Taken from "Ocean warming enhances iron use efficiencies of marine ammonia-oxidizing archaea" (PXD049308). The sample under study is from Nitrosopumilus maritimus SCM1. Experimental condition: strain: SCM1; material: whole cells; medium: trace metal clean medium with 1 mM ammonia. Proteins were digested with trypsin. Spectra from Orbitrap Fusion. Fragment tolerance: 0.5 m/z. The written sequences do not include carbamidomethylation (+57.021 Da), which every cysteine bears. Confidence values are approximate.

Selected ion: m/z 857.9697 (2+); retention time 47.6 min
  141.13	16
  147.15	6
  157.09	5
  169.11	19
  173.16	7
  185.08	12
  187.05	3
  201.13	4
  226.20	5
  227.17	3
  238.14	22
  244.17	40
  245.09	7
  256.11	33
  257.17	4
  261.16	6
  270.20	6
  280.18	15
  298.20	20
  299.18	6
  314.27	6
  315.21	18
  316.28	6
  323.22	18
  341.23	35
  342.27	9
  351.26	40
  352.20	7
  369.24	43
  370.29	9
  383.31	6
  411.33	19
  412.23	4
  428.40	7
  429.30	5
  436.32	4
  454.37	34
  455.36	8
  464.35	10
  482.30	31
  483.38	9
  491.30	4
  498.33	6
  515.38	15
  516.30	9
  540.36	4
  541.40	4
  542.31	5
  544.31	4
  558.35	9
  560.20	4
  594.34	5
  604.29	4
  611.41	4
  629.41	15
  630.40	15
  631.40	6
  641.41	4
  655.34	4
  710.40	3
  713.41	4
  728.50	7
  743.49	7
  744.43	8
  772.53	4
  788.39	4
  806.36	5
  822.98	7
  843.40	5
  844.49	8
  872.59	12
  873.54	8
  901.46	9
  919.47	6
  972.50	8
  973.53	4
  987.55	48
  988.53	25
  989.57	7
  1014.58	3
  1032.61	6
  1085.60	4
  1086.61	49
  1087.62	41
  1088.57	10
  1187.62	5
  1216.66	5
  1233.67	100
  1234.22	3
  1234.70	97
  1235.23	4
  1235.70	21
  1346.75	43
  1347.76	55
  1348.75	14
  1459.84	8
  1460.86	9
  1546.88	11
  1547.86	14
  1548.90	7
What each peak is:
147.15: y1 +K
244.17: y2 +P
315.21: y3 +A
428.40: y4 +I
515.38: y5 +S
630.40: y6 +D
743.49: y7 +I
872.59: y8 +E
987.55: y9 +D
1086.61: y10 +V
1233.67: y11 +F
1346.75: y12 +I
1459.84: y13 +I
1546.88: y14 +S
169.11: b2 +AP
256.11: b3 +S
369.24: b4 +I
482.30: b5 +I
629.41: b6 +F
728.50: b7 +V
843.40: b8 +D
972.50: b9 +E
1085.60: b10 +I
226.20: y2-H2O
298.20: y3-NH3
411.33: y4-NH3
498.33: y5-NH3
1216.66: y11-NH3
238.14: b3-H2O
351.26: b4-H2O
464.35: b5-H2O
611.41: b6-H2O
710.40: b7-H2O
141.13: a2
341.23: a4
454.37: a5
370.29: b4 iso1
412.23: y4-NH3 iso1
483.38: b5 iso1
631.40: y6 iso1
873.54: y8 iso1
973.53: b9 iso1
988.53: y9 iso1
1087.62: y10 iso1
Peptide: APSIIFVDEIDSIAPK - 99%
PTMs: none; Elemental formula: C79H127N17O25; Precursor error: +3.5 ppm; Bonds covered: 14 of 15; Protein: AAA family ATPase, CDC48 subfamily (Nmar_0101, A9A140); Location: 270-285; Species: Nitrosopumilus maritimus; Measured neutral mass: 1713.925 Da; Residues whose order the peaks leave open: A1-P2